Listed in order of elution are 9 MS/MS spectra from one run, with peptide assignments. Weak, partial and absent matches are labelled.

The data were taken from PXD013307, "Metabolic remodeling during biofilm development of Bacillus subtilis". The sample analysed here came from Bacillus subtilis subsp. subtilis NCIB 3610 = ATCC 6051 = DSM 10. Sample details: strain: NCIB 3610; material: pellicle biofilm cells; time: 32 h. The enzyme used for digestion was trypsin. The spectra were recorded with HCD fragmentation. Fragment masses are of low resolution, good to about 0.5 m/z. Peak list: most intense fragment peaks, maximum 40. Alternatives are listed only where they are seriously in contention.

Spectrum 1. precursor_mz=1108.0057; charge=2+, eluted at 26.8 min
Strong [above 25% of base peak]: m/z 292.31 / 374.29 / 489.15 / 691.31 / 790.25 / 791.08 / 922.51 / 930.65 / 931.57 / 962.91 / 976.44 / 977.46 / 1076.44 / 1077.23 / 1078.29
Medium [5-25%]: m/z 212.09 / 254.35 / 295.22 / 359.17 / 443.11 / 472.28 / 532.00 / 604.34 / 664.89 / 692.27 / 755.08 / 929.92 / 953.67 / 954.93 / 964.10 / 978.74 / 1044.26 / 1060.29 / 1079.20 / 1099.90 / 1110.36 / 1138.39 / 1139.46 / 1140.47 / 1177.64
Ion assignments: 292.31 = b_2+; 374.29 = y_3+; 472.28 = y_4-NH3+; 489.15 = y_4+; 604.34 = y_5+; 691.31 = y_6+; 692.27 = y_6+ 13C; 790.25 = y_7+; 962.91 = y_17++; 976.44 = y_9+; 1077.23 = y_10+; 1078.29 = y_10+ 13C; 1138.39 = b_9+; 1139.46 = b_9+ 13C
First choice: YKPNM[+15.9949]TC[+57.0215]QVTGEVSDDNLK
Confidence: confident, 99%
Formula: C91H147N25O35S2 | Precursor mass error: +1.6 ppm | Protein: Transition state regulatory protein AbrB (abrB, P08874) | Protein positions: 50-68 | Order taken from the database: Y1-K2, P3-V9, G11-E12, N17-K19

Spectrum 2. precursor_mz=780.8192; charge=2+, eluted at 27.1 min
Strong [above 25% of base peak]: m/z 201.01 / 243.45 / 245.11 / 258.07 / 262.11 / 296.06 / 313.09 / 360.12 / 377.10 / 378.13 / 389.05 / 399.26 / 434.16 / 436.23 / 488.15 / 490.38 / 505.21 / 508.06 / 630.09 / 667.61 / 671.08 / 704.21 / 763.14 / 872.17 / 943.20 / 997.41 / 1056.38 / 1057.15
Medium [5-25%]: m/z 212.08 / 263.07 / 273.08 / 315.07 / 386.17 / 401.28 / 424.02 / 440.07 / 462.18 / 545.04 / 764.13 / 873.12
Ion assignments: 245.11 = b_2-NH3+ or y_2-NH3+; 262.11 = y_2+ or b_2+; 360.12 = b_3-NH3+ or y_3-NH3+; 377.10 = y_3+ or b_3+; 488.15 = b_4-NH3+; 505.21 = b_4+; 508.06 = y_4+; 671.08 = y_5+; 872.17 = y_7+; 873.12 = y_7+ 13C; 943.20 = y_8+; 1056.38 = y_9+
First choice: NM[+15.9949]DQIANSYMDDK
Confidence: confident, 99%
Formula: C62H97N17O26S2 | Precursor mass error: +0.4 ppm | Protein: Alkaline phosphatase 4 (phoA, P19406) | Protein positions: 174-186 | Order taken from the database: N1-Q4, N7-S8, M10-K13

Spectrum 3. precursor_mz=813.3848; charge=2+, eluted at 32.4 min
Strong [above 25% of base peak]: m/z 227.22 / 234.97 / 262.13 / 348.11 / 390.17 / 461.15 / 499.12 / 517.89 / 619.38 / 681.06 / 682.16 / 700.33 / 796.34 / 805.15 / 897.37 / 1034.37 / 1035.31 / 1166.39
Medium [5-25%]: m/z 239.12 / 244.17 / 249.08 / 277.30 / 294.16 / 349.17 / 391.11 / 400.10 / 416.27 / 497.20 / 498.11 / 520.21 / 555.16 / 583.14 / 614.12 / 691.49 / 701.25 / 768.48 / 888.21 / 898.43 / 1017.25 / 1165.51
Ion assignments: 227.22 = b_2+; 244.17 = y_2-H2O+; 262.13 = y_2+; 390.17 = b_3+; 461.15 = b_4+; 517.89 = y_9++; 583.14 = y_10++; 691.49 = y_12-H2O++; 700.33 = y_12++; 796.34 = y_7+; 805.15 = parent-NH3++; 897.37 = y_8+; 898.43 = y_8+ 13C; 1034.37 = y_9+; 1165.51 = y_10+
First choice: ILYAMHTDGNTFDK
Confidence: confident, 99%
Formula: C72H108N18O23S | Precursor mass error: -0.3 ppm | Protein: DNA topoisomerase 4 subunit A (parC, Q45066) | Protein positions: 47-60 | Order taken from the database: D8-F12, D13-K14

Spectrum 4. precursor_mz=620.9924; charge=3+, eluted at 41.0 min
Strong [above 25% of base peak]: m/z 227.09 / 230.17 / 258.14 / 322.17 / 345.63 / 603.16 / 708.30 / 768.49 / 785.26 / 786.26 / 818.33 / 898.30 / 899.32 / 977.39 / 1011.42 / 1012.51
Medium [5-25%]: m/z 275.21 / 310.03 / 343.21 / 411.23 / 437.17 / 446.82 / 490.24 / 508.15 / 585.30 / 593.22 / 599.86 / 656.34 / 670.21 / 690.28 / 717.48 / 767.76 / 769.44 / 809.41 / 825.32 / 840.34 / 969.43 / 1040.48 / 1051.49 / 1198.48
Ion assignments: 411.23 = b_8++; 437.17 = y_3+ or b_4+; 446.82 = b_9++; 690.28 = b_7-H2O+; 708.30 = b_7+; 768.49 = y_6+; 769.44 = y_6+ 13C; 825.32 = y_7+; 969.43 = y_9+; 1040.48 = y_10+
First choice: HLDAVTAIAGSGPAYVYR
Confidence: fairly confident, 90%
Formula: C84H129N23O25 | Precursor mass error: +1.3 ppm | Protein: Pyrroline-5-carboxylate reductase 2 (proI, P54552) | Protein positions: 163-180 | Order taken from the database: H1-A7, G10-S11, P13-R18

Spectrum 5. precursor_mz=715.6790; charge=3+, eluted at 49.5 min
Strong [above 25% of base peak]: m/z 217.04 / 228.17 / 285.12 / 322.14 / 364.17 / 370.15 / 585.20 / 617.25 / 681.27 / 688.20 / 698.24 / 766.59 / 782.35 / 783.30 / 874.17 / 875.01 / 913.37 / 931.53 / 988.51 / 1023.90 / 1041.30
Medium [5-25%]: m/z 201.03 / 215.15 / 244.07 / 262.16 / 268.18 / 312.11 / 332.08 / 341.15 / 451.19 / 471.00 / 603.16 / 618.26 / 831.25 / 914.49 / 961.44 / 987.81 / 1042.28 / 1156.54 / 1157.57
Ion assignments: 268.18 = b_3-NH3+; 285.12 = b_3+; 322.14 = y_2+; 341.15 = y_5++; 451.19 = y_3+; 617.25 = b_11++; 681.27 = y_5+; 766.59 = y_12++; 782.35 = y_6+; 831.25 = y_13++; 874.17 = y_14++; 913.37 = y_7+; 914.49 = y_7+ 13C; 987.81 = y_16++; 1023.90 = y_17++; 1156.54 = y_9+
First choice: VANISEFLDDKMTTEEFR
Confidence: confident, 99%
Formula: C93H145N23O33S | Precursor mass error: +2.6 ppm | Protein: Lipoate-protein ligase LplJ (lplJ, O07608) | Protein positions: 182-199 | Order taken from the database: F7-D9, D10-K11, T14-E15, F17-R18

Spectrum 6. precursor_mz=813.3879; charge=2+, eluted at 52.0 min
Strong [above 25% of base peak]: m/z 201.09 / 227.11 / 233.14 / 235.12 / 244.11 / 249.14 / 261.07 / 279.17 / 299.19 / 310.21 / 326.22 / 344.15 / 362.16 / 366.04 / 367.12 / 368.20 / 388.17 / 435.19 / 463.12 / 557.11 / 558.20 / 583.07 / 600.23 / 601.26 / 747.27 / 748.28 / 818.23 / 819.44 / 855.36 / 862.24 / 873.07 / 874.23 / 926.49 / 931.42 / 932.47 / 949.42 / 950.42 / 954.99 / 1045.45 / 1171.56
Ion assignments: 235.12 = b_2+; 366.04 = b_3+; 388.17 = y_3+; 600.23 = y_5+; 747.27 = y_6+; 818.23 = y_7+; 931.42 = y_8+
First choice: SM[+15.9949]MSELLAFPDVNR
Confidence: leaning, 70%
Competing matches: SMM[+15.9949]SELLAFPDVNR (doubtful, 30%)
The fragments leave the site open.
Protein: Uncharacterized aromatic compound monooxygenase YhjG (yhjG, O07561) | Protein positions: 358-371

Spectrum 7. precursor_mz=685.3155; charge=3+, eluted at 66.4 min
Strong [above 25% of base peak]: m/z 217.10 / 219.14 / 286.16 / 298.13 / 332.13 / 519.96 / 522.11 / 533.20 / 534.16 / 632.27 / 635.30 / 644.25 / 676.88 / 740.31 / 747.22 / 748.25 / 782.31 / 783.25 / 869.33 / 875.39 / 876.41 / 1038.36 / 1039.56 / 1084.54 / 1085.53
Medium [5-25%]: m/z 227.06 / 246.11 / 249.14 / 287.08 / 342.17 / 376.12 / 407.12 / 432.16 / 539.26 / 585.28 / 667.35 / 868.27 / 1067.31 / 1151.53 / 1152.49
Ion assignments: 298.13 = b_3-H2O+; 407.12 = y_3+; 522.11 = y_4+; 635.30 = y_5+; 644.25 = y_10++; 782.31 = y_6+
First choice: ADETYTSPEDYFLDIFK
Confidence: fairly confident, 90%
Formula: C95H132N18O33 | Precursor mass error: +2.1 ppm | Protein: H2HPP isomerase (bacB, P39639) | Protein positions: 111-127 | Order taken from the database: A1-S7, P8-Y11, I15-K17

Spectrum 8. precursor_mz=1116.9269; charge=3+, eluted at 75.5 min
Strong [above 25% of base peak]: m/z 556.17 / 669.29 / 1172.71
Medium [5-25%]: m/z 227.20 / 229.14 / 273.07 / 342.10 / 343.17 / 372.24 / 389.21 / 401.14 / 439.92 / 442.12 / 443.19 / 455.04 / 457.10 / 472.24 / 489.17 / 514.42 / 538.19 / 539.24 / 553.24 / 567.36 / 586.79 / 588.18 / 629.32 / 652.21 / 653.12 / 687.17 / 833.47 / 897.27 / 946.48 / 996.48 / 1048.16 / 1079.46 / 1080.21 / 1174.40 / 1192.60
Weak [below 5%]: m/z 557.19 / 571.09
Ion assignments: 229.14 = b_2-NH3+; 342.10 = b_3-H2O+; 343.17 = b_3-NH3+; 401.14 = y_3+; 472.24 = b_4-NH3+; 489.17 = b_4+; 514.42 = y_4+; 588.18 = b_5+; 629.32 = y_5+; 669.29 = b_6-H2O+; 687.17 = b_6+; 1048.16 = y_19++
First choice: MNNEVVLINNIISQINTHLSQAASDDIILR
Confidence: fairly confident, 90%
Formula: C143H242N42O48S | Precursor mass error: +2.4 ppm | Protein: Transcriptional regulator CtsR (ctsR, P37568) | Protein positions: 76-105 | Order taken from the database: M1-E4, L7-I11, I12-D25, I28-R30

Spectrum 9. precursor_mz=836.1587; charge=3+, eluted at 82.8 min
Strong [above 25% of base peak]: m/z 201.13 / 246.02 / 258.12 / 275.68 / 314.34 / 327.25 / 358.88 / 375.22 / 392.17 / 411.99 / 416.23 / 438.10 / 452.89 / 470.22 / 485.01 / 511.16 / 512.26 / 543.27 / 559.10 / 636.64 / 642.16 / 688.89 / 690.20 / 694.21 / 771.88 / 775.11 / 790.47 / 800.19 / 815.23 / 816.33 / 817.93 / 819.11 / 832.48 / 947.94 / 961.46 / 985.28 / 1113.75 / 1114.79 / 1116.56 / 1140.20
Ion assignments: 246.02 = b_2+; 358.88 = b_3+; 543.27 = b_5+; 815.23 = y_8+; 816.33 = y_8+ 13C; 985.28 = y_10+
First choice: MNLIAAAIAIGLGALGAGIGNGLIVSR
Confidence: fairly confident, 90%
Formula: C111H196N32O31S | Precursor mass error: +3.1 ppm | Protein: ATP synthase subunit c (atpE, P37815) | Protein positions: 1-27 | Order taken from the database: M1-N2, I4-A5, A6-A17, G18-I19, G20-R27